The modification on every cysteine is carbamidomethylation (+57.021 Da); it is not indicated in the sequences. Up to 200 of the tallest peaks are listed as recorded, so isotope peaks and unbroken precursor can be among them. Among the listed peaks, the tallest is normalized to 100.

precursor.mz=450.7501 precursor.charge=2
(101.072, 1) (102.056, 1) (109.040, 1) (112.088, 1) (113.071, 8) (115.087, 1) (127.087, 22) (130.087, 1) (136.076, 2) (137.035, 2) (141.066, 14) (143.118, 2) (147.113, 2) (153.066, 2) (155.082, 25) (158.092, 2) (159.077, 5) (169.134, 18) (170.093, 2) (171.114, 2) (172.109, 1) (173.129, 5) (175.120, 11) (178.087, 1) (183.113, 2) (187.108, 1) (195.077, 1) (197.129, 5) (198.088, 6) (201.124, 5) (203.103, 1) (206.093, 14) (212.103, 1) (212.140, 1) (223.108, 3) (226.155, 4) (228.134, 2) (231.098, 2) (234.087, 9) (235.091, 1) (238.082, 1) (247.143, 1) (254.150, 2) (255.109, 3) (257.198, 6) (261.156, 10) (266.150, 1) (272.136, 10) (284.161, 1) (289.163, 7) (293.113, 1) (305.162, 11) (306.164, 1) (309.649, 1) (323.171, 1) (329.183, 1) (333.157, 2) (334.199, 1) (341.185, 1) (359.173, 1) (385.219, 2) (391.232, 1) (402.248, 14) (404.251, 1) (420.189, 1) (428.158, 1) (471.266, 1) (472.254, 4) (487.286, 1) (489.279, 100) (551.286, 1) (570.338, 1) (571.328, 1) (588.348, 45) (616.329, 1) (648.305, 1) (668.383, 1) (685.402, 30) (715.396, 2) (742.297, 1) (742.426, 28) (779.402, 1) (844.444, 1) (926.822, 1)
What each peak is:
489.28: y(4)
588.35: y(5)
685.40: y(6)
742.43: y(7)
155.08: GP internal
127.09: GP-CO internal
169.13: PV-CO internal
402.25: y(3)
141.07: b(2)-H2O
175.12: y(1)
272.14: y(2)-NH3
289.16: y(2)
198.09: b(3)-H2O
201.12: SI internal
173.13: SI-CO internal
197.13: PV internal
159.08: b(2)
472.25: y(4)-NH3
254.15: GPV internal
158.09: y(1)-NH3
228.13: IN internal
183.11: SI-H2O internal
385.22: y(3)-NH3
471.27: y(4)-H2O
341.19: GPVS internal
284.16: PVS internal
570.34: y(5)-H2O
112.09: imm R-NH3
266.15: PVS-H2O internal
334.20: y(6)-H2O++
187.11: VS internal
What it could be:
1. GTGPVSINR (prob. 99%)
Formula: C37H65N13O13
Calculated mass: 899.4825 Da
Precursor error: +3.5 ppm
Matched intensity: 76%
Backbone bonds with an ion: 7 of 8
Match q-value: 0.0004
Neutral mass: 899.486 Da
Order not fixed by the main ion series: G1-T2

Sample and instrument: Sample details: organism: Treponema sp. T19; material: cell pellet. Protease used: trypsin. Spectrometer: Q Exactive.